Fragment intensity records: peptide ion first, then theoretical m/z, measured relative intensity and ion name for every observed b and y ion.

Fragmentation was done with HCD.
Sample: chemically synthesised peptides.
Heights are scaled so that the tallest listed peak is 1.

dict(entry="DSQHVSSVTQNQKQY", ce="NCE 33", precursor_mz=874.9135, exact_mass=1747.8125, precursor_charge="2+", masses=[1311.592,1281.643,1182.575,1069.491,941.432,909.442,840.385,784.377,741.316,709.855,680.336,654.284,567.252,468.184,438.235,310.140], heights=[0.08,0.08,0.28,0.12,0.13,0.16,0.21,0.28,0.10,0.15,0.13,0.29,0.83,1.00,0.27,0.18], label=["b12","y11","y10","b10","b9","y7","b8","b14++","b7","y12++","y5","b6","b5","b4","y3","y2"])

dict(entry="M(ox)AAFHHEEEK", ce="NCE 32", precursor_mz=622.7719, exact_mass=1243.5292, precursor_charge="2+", masses=[1098.431,1097.501,1026.464,969.388,955.427,840.346,808.358,711.303,671.299,574.244,549.254,534.241,513.736,485.198,478.217,405.198,404.683,290.117,276.155,219.080,147.113], heights=[0.22,0.23,0.65,0.35,0.68,0.18,0.80,0.19,1.00,0.30,0.31,0.38,0.30,0.15,0.27,0.24,0.17,0.49,0.49,0.88,0.57], label=["b9","y9","y8","b8","y7","b7","y6","b6","y5","b5","y9++","y4","y8++","b8++","y7++","y3","y6++","b3","y2","b2","y1"])

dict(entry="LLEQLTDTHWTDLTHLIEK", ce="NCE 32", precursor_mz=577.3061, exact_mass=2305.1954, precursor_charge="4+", masses=[1255.668,1069.589,1040.521,976.000,968.541,911.970,902.947,855.428,853.514,804.904,747.391,740.430,731.711,696.867,628.338,608.316,602.300,570.621,536.939,535.298,502.324,498.596,484.774,464.914,427.261,389.239,370.719,356.218,320.195,276.155,227.175,147.113], heights=[0.23,0.27,0.05,0.07,0.16,0.77,0.20,1.00,0.13,0.43,0.39,0.29,0.04,0.21,0.21,0.24,0.08,0.31,0.15,0.08,0.16,0.14,0.06,0.12,0.16,0.21,0.08,0.09,0.12,0.18,0.63,0.36], label=["y10","y9","y17++","y16++","y8","y15++","b15++","y14++","y7","y13++","y12++","y6","y18+++","y11++","y10++","y15+++","b15+++","y14+++","y13+++","y9++","y4","y12+++","y8++","y11+++","y7++","y3","y6++","b3","y5++","y2","b2","y1"])

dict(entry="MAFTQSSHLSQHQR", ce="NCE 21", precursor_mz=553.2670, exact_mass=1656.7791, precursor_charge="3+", masses=[763.877,728.358,655.327,654.824,604.300,579.260,540.271,496.755,451.201,350.153,203.085], heights=[0.47,1.00,0.23,0.34,0.12,0.01,0.09,0.01,0.02,0.07,0.26], label=["y13++","y12++","y5","y11++","y10++","b5","y9++","y8++","b4","b3","b2"])

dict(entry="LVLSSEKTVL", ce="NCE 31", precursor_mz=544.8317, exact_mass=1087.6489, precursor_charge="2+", masses=[876.504,858.493,763.420,676.388,589.356,488.290,460.313,438.755,429.750,413.276,326.244,231.170,213.160,132.102], heights=[0.69,0.26,0.40,0.21,0.05,0.03,0.07,0.04,0.04,0.04,0.08,0.07,1.00,0.39], label=["y8","b8","y7","y6","y5","y9++","y4","y8++","b8++","b4","b3","y2","b2","y1"])

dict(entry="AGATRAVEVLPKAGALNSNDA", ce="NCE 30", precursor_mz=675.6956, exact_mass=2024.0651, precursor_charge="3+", masses=[1193.700,1065.605,1057.527,968.552,911.003,862.968,855.468,853.981,810.465,756.400,753.444,696.902,661.383,635.344,632.872,627.357,529.267,528.289,520.200,457.252,428.238,406.157,378.704,319.125,314.182,205.082,200.103,129.066], heights=[0.02,0.02,0.16,1.00,0.14,0.02,0.90,0.05,0.27,0.49,0.05,0.03,0.04,0.03,0.04,0.09,0.05,0.02,0.02,0.02,0.19,0.04,0.15,0.06,0.01,0.23,0.02,0.01], label=["b12","b11","y11","b10","b19++","y17++","b9","b18++","b17++","b8","b16++","b15++","b14++","y13++","b13++","b7","y11++","b6","y5","b5","b9++","y4","b8++","y3","b7++","y2","b3","b2"])

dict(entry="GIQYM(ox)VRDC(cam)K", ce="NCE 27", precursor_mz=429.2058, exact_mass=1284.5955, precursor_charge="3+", masses=[987.439,824.375,677.340,578.271,558.252,494.223,412.691,339.174,307.143,299.171,171.113,147.113], heights=[0.03,0.14,0.12,0.09,1.00,0.78,0.12,0.09,0.86,0.05,0.34,0.10], label=["y7","y6","y5","y4","y8++","y7++","y6++","y5++","y2","b3","b2","y1"])